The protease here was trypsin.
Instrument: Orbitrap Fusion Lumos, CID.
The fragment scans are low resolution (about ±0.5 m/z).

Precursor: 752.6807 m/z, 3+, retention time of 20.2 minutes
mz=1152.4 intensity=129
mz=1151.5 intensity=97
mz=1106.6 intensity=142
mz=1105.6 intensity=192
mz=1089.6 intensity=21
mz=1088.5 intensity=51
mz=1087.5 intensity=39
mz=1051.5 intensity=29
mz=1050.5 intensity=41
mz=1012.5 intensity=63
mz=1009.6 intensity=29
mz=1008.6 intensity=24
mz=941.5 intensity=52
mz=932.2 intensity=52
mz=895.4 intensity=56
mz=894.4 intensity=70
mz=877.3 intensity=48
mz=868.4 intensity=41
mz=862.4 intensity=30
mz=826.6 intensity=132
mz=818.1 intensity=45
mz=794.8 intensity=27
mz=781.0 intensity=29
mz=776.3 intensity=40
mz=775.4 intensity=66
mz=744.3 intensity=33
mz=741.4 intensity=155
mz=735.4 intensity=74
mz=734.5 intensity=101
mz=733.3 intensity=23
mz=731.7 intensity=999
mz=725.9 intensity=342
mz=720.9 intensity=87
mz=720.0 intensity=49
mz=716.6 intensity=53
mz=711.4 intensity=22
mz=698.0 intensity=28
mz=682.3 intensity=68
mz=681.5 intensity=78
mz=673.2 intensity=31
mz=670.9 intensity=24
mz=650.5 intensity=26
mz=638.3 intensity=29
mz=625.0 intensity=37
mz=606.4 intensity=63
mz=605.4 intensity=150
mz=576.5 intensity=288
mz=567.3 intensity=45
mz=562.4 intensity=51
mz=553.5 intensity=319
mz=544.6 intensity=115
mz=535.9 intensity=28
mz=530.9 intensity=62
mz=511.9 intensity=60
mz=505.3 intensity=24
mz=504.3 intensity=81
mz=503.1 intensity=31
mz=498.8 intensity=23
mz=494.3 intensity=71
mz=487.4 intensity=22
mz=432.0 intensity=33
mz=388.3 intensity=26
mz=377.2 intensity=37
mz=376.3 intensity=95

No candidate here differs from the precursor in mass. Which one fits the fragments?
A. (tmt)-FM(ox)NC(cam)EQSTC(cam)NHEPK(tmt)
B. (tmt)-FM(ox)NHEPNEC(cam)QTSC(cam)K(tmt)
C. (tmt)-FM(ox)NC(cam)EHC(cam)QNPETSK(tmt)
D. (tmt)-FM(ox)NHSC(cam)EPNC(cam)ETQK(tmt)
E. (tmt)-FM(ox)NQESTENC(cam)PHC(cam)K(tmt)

D: (tmt)-FM(ox)NHSC(cam)EPNC(cam)ETQK(tmt).

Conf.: 0.99
Fragment matches:
376.3 y1
504.3 y2
505.3 y2 13C
553.5 y7^2+
576.5 b7^2+
605.4 y3
606.4 y3 13C
625.0 b8^2+
638.3 b3
698.0 y9^2+
734.5 y4
741.4 y10^2+
775.4 b4
776.3 b4 13C
826.6 b11^2+
862.4 b5
894.4 y5
1008.6 y6
1105.6 y7
1106.6 y7 13C
1151.5 b7